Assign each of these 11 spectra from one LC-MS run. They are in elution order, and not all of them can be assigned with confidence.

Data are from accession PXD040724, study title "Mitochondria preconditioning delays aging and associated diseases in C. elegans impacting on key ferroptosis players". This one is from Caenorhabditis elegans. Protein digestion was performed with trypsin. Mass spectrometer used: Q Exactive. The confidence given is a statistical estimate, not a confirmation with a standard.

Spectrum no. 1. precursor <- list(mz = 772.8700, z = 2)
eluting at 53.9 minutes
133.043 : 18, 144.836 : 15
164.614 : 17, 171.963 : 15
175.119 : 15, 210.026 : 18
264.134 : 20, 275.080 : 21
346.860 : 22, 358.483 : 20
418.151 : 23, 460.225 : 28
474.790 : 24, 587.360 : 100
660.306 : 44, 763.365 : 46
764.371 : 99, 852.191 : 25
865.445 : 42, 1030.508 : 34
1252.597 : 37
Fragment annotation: 175.119: y1, 587.360: y5, 865.445: y7, 1252.597: y10, 264.134: a2, 763.365: precursor-H2O 2+, 133.043: C(cam) immonium
Sequence: QYC(+57.02)NIYDIGNKR selected as M+1 [85%]; else something else [15%]
Calculated monoisotopic mass: 1542.7249 Da
Bond coverage: 4 of 11
Precursor neutral mass: 1543.725 Da (M+1 peak)

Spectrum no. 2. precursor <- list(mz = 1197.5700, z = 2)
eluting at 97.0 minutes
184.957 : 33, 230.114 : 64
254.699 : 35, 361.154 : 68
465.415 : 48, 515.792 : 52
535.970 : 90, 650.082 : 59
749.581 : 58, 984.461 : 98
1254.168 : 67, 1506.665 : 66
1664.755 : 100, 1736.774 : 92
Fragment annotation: 984.461: y8, 1506.665: y13, 1664.755: y15, 230.114: b2, 361.154: b3
Sequence: TQMLALASAAYSSNPQHC(+57.02)LDSK selected as M+1 [60%]; else something else [40%]
Precursor neutral mass: 2393.125 Da (M+1 peak)

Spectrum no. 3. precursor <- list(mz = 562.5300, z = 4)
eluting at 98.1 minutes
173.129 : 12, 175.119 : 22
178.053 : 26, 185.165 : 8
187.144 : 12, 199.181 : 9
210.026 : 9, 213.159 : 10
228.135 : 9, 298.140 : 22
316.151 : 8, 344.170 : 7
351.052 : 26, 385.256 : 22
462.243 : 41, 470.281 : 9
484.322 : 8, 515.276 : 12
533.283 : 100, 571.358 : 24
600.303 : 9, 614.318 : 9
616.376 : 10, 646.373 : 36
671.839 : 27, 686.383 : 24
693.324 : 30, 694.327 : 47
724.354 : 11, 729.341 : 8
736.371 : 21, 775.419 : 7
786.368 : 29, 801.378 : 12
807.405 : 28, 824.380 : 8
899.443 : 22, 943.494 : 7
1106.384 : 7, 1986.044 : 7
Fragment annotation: 175.119: y1, 462.243: y3, 533.283: y4, 646.373: y5, 775.419: y6, 614.318: b11 2+, 671.839: b12 2+, 736.371: b13 2+, 344.170: y2-NH3, 515.276: y4-H2O
Sequence: HGDKIPTITYTDEEIATWR selected as M+1 [90%]
Calculated monoisotopic mass: 2245.1015 Da
Bond coverage: 7 of 18
Precursor neutral mass: 2246.091 Da (M+1 peak)

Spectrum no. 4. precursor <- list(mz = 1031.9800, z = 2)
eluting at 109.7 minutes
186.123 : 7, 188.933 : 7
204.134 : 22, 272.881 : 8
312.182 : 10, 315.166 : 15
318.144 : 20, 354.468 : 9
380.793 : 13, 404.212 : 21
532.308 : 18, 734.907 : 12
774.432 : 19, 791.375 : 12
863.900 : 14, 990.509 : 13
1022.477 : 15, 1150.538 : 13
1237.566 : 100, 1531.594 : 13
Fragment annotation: 204.134: y2, 404.212: y4, 532.308: y5, 774.432: y7, 990.509: y9, 1150.538: y10, 1237.566: y11, 863.900: y15 2+, 186.123: y2-H2O, 315.166: y3-H2O, 318.144: b3-H2O, 1022.477: precursor-H2O 2+
Sequence: TSFFDNISC(+57.02)ESLEKAEGK selected as M+1 [90%]
Calculated monoisotopic mass: 2060.9361 Da
Bond coverage: 8 of 17
Precursor neutral mass: 2061.945 Da (M+1 peak)

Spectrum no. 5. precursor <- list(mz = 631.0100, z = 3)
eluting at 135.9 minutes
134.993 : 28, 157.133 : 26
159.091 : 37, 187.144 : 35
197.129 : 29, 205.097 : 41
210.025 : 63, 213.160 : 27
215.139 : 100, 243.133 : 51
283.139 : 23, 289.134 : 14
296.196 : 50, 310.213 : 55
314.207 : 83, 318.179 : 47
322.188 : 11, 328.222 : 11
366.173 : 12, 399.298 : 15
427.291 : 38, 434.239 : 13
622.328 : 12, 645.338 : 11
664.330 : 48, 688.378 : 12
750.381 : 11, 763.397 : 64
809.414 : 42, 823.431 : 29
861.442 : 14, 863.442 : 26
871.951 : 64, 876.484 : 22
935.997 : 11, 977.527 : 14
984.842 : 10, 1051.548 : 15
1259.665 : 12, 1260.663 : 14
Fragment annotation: 434.239: y3, 664.330: y5, 763.397: y6, 876.484: y7, 977.527: y8, 1259.665: y11, 159.091: W immonium, 1260.663: y11 iso1
Sequence: FSSPVLPGQTLVTETWK selected as M+1 [90%]
Calculated monoisotopic mass: 1888.9935 Da
Bond coverage: 6 of 16
Precursor neutral mass: 1890.008 Da (M+1 peak)

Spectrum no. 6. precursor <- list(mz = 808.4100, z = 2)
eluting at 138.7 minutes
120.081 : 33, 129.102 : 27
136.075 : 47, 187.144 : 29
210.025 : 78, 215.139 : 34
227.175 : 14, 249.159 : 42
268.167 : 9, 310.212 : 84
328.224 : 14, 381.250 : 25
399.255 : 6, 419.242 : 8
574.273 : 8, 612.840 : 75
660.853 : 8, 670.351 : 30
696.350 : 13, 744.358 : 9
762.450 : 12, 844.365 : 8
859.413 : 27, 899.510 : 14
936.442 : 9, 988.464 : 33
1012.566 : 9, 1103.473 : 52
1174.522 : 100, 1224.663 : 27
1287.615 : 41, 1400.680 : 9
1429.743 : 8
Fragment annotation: 419.242: y3, 696.350: y5, 859.413: y6, 988.464: y7, 1103.473: y8, 1174.522: y9, 1287.615: y10, 1400.680: y11, 215.139: b2, 328.224: b3, 310.212: b3-H2O, 187.144: a2, 227.175: LL internal, 136.075: Y immonium
Sequence: LTLLADEYNYMLR selected as M+1 [99%]
Calculated monoisotopic mass: 1613.8123 Da
Bond coverage: 8 of 12
Precursor neutral mass: 1614.805 Da (M+1 peak)

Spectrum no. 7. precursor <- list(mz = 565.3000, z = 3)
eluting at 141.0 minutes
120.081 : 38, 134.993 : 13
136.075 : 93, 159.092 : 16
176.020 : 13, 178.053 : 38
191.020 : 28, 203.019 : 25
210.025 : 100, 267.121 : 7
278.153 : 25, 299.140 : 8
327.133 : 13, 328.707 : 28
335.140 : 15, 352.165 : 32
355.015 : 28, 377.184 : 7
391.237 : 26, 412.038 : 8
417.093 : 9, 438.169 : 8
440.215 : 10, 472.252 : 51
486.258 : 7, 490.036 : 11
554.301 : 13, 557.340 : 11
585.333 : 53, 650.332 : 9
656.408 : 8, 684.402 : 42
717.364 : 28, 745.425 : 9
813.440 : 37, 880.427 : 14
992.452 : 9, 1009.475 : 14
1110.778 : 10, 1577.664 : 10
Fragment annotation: 278.153: y2, 391.237: y3, 554.301: y4, 717.364: y5, 880.427: y6, 1009.475: y7, 472.252: b4, 585.333: b5, 684.402: b6, 813.440: b7, 992.452: y7-NH3, 557.340: a5, 656.408: a6, 299.140: YY-CO internal, 327.133: YY internal, 440.215: YYL internal, 136.075: Y immonium
Sequence: SIRDIVEYYYLMK selected as M+1 [99%]
Calculated monoisotopic mass: 1691.8593 Da
Bond coverage: 8 of 12
Precursor neutral mass: 1692.878 Da (M+1 peak)

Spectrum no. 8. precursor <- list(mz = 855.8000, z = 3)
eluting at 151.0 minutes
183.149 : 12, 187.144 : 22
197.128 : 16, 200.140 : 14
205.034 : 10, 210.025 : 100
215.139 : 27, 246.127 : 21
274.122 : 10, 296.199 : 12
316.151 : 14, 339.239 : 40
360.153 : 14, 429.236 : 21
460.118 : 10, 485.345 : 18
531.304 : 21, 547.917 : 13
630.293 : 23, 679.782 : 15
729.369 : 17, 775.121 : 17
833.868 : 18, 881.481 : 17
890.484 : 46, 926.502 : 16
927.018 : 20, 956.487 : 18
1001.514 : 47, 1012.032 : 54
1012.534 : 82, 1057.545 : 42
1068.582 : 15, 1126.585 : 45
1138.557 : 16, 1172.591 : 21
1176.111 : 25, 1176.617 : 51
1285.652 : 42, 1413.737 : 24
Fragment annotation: 531.304: y4, 956.487: y8, 1057.545: y9, 1172.591: y10, 1285.652: y11, 1413.737: y12, 890.484: y16 2+, 1012.032: y19 2+, 1068.582: y20 2+, 215.139: b2, 429.236: b4, 881.481: y16-H2O 2+, 197.128: b2-H2O, 296.199: b3-H2O, 187.144: a2, 316.151: TVD internal, 1012.534: y19 2+ iso1
Sequence: ITVDLGDAPAVVKLDTPVNDGLWR selected as M+1 [90%]
Calculated monoisotopic mass: 2563.3646 Da
Bond coverage: 10 of 23
Precursor neutral mass: 2564.378 Da (M+1 peak)

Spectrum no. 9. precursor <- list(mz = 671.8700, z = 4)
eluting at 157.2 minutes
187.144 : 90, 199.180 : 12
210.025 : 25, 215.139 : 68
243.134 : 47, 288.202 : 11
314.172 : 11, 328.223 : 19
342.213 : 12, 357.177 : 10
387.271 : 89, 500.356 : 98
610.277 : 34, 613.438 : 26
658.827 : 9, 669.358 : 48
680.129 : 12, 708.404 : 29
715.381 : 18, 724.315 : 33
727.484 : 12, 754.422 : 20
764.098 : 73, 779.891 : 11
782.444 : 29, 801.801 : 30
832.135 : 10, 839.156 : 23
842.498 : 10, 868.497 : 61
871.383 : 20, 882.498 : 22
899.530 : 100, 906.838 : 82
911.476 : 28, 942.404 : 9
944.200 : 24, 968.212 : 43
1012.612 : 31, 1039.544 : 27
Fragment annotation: 288.202: y2, 387.271: y3, 500.356: y4, 613.438: y5, 727.484: y6, 842.498: y7, 899.530: y8, 1012.612: y9, 342.213: b3, 669.358: b6, 782.444: b7, 911.476: b8, 1039.544: b9, 658.827: b11 2+, 779.891: b13 2+, 882.498: y8-NH3, 215.139: EL-CO internal, 243.134: EL internal, 357.177: NIE internal
Sequence: KVNPTELEQYNIEILGDNLIVIR selected as M+1 [98%]
Calculated monoisotopic mass: 2682.4592 Da
Bond coverage: 15 of 22
Precursor neutral mass: 2683.451 Da (M+1 peak)

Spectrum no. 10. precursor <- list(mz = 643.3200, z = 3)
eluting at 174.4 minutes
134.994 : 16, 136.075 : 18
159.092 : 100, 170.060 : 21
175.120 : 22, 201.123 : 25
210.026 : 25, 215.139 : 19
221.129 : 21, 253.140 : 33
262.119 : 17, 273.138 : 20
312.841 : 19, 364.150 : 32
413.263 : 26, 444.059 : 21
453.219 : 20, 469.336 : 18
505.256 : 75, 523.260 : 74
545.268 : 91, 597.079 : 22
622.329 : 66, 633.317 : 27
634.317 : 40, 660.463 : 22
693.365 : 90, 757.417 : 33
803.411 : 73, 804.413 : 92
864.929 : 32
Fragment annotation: 175.120: y1, 523.260: y4, 622.329: y5, 693.365: y6, 505.256: y4-H2O, 803.411: y7-H2O, 804.413: y7-NH3, 545.268: y9-NH3 2+, 215.139: a2, 201.123: TV internal, 262.119: NF internal, 159.092: W immonium
Sequence: LEDSFQTVWQAVSNFR selected as M+1 [85%]; else something else [15%]
Calculated monoisotopic mass: 1925.9272 Da
Bond coverage: 4 of 15
Precursor neutral mass: 1926.938 Da (M+1 peak)

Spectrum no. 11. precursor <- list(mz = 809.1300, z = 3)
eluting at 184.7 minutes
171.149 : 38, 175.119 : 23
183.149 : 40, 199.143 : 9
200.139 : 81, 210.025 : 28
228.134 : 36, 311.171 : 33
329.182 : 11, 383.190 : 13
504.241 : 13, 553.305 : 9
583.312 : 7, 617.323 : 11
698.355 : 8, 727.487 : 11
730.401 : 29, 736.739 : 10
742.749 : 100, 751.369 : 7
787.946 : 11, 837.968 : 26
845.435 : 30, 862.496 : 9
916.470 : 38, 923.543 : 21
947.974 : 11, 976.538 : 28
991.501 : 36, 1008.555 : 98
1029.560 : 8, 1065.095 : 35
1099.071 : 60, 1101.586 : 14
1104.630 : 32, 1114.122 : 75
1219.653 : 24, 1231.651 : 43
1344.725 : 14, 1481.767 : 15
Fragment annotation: 175.119: y1, 862.496: y8, 976.538: y9, 1104.630: y10, 1219.653: y11, 787.946: y14 2+, 1008.555: y19 2+, 1065.095: y20 2+, 742.749: y21 3+, 199.143: b2, 171.149: a2, 383.190: PLGD internal
Sequence: VVPLGDAVVELLDKNSSLISSIR selected as M+1 [90%]
Calculated monoisotopic mass: 2423.3635 Da
Bond coverage: 9 of 22
Precursor neutral mass: 2424.368 Da (M+1 peak)